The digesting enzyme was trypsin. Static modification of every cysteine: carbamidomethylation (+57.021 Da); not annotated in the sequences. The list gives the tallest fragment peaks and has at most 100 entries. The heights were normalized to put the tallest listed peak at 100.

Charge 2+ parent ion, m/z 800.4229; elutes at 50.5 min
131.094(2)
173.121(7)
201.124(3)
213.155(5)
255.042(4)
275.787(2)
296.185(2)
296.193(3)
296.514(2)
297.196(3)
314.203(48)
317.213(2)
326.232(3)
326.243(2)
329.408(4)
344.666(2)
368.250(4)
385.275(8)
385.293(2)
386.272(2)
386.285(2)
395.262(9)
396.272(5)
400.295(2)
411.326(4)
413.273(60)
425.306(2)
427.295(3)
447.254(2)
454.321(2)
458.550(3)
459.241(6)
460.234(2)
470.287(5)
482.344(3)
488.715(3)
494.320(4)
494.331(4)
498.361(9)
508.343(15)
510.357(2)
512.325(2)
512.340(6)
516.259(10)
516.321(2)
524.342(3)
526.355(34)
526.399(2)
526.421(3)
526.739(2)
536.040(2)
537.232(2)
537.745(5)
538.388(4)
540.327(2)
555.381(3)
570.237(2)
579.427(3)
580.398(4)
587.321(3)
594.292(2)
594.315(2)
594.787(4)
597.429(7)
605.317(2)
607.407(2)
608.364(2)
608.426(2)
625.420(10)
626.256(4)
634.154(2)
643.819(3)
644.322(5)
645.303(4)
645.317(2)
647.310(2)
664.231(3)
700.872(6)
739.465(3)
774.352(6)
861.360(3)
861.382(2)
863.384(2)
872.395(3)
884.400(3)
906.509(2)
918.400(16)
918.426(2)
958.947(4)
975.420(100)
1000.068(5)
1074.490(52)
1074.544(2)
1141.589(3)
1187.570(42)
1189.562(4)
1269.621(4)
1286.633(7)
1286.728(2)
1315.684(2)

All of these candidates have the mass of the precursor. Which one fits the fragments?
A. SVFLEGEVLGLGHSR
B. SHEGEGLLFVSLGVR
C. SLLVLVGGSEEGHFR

Final answer: C, SLLVLVGGSEEGHFR. The b and y ions that match come to 1 for A, 0 for B and 20 for C.

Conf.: 0.99
Annotation: 201.124: b2, 296.193: b3-H2O, 314.203: b3, 326.243: internal LLV, 385.275: a4, 395.262: b4-H2O, 413.273: b4, 425.306: internal LVLV, 459.241: y3, 498.361: a5, 508.343: b5-H2O, 516.259: y4, 526.355: b5, 537.745: y10^2, 594.292: y11^2, 597.429: a6, 607.407: b6-H2O, 625.420: b6, 643.819: y12^2, 645.317: y5, 739.465: b8, 774.352: y6, 861.382: y7, 918.400: y8, 975.420: y9, 1074.490: y10, 1141.589: b12, 1187.570: y11, 1269.621: y12-NH3, 1286.633: y12